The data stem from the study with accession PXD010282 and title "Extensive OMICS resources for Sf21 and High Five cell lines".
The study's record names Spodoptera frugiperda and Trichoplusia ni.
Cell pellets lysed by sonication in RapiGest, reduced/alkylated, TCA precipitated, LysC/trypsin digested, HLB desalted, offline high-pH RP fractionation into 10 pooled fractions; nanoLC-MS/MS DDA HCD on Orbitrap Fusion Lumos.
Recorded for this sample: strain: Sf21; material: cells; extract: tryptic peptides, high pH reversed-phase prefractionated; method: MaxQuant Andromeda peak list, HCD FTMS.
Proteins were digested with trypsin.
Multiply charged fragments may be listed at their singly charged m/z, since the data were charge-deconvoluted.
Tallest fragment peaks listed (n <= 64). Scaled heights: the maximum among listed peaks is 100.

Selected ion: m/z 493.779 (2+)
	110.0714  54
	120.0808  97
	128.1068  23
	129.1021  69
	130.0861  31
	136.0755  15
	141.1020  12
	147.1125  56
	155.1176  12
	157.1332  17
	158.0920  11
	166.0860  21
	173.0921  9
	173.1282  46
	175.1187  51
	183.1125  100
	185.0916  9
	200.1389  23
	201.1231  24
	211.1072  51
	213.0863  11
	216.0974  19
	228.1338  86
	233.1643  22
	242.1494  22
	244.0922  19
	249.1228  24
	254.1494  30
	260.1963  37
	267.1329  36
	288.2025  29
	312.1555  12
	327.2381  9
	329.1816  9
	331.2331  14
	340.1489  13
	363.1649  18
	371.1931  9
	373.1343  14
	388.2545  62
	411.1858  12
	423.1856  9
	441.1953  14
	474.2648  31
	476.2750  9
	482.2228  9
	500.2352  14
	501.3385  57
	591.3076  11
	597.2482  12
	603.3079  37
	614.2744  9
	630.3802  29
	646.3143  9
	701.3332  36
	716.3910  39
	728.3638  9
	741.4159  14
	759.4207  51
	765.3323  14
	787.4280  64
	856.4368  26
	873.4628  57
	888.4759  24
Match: LNEELGAIK
How sure: 99%
Also possible: none
Modifications: none | Intensity explained: 40% | From protein: Nucleoprotein TPR (LOC118272707, A0A9R0D9F8) | Residues: 1396-1404 | Protein's organism: Spodoptera frugiperda
Peaks accounted for:
| m/z | ion |
|---|---|
| 129.1021 | y1-H2O |
| 130.0861 | y1-NH3 |
| 147.1125 | y1 |
| 200.1389 | a2 |
| 211.1072 | b2-NH3 |
| 228.1338 | b2 |
| 242.1494 | internal-LGA |
| 260.1963 | y2 |
| 329.1816 | a3 |
| 331.2331 | y3 |
| 340.1489 | b3-NH3 |
| 371.1931 | internal-ELGA |
| 373.1343 | internal-NEE |
| 388.2545 | y4 |
| 501.3385 | y5 |
| 630.3802 | y6 |
| 741.4159 | y7-H2O |
| 759.4207 | y7 |
| 856.4368 | y8-NH3 |
| 873.4628 | y8 |